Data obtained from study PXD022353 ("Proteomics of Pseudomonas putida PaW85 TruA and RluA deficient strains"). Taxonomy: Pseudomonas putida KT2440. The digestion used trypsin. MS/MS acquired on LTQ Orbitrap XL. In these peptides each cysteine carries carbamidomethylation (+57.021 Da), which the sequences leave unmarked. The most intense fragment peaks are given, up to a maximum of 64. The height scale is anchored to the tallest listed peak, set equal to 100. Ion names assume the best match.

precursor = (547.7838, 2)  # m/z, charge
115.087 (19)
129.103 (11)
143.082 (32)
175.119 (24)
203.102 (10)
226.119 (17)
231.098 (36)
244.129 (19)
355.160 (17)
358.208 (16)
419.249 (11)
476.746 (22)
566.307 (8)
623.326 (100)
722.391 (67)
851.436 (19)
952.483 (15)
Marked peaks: a2 (115.087) | y1-H2O (129.103) | b2 (143.082) | internal TE-CO (203.102) | b3-H2O (226.119) | internal TE (231.098) | b3 (244.129) | b4-H2O (355.160) | y4 (358.208) | y10 2+ (476.746) | y6 (566.307) | y7 (623.326) | y8 (722.391) | y9 (851.436) | y10 (952.483)
What it could be:
  AATEVGAHGGPK	confident
PTMs: none; Theoretical neutral mass: 1093.5516 Da; Share of listed intensity explained: 92%; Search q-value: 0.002; Organism: Pseudomonas putida